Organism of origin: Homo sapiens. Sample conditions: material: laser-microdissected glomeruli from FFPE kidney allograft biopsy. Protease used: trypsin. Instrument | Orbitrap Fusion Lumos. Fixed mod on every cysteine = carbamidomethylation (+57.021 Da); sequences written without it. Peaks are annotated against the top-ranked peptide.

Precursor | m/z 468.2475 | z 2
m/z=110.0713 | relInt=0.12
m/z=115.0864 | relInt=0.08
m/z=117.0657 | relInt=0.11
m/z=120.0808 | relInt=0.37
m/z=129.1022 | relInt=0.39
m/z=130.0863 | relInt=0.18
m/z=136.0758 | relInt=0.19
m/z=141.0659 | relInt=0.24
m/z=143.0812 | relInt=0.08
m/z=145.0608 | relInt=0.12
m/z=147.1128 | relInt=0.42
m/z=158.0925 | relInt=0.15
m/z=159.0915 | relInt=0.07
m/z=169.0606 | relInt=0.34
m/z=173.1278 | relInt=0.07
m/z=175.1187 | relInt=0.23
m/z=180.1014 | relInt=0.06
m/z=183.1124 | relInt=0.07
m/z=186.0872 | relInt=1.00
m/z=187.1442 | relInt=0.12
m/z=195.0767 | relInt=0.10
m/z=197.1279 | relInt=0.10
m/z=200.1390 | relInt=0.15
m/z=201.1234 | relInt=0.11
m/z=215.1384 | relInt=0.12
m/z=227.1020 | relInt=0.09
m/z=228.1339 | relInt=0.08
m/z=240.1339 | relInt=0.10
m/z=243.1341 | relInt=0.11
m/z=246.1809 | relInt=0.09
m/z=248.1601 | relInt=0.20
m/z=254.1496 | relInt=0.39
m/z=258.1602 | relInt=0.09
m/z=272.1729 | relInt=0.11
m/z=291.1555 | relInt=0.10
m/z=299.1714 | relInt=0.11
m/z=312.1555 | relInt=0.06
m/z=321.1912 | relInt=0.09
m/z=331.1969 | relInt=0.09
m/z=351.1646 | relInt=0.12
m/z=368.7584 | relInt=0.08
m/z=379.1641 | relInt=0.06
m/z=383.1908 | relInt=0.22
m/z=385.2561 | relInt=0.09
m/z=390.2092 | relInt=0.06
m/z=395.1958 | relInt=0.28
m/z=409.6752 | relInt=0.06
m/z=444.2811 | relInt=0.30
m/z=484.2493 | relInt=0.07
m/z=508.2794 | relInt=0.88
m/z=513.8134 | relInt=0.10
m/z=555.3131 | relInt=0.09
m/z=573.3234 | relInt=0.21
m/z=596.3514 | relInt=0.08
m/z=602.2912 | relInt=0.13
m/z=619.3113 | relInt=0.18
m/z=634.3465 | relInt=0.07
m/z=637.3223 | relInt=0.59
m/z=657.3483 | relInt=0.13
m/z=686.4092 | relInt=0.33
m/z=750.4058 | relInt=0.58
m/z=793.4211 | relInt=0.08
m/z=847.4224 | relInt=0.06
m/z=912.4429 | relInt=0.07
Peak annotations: 129.1022: y1-H2O, 130.0863: y1-NH3, 147.1128: y1, 158.0925: a2, 169.0606: b2-NH3, 186.0872: b2, 200.1390: int NL-CO, 215.1384: int LE-CO, 228.1339: int NL, 243.1341: int LE, 248.1601: y2, 299.1714: b3, 331.1969: y3-CH4SO, 395.1958: y3, 444.2811: y4-CH4SO, 508.2794: y4, 573.3234: y5-CH4SO, 619.3113: y5-H2O, 637.3223: y5, 686.4092: y6-CH4SO, 750.4058: y6, 847.4224: y7-NH3
Candidate: ANLEIM[+15.9949]TK
Probability correct: 99%
Theoretical neutral mass: 934.4794 Da
Precursor mass error: +1.2 ppm
Backbone bonds with an ion: 6 of 7
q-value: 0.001
From protein: HLA class II histocompatibility antigen, DR alpha chain (HLA-DRA, P01903)
Location: 93-100
Protein's organism: Homo sapiens
Precursor neutral mass: 934.480 Da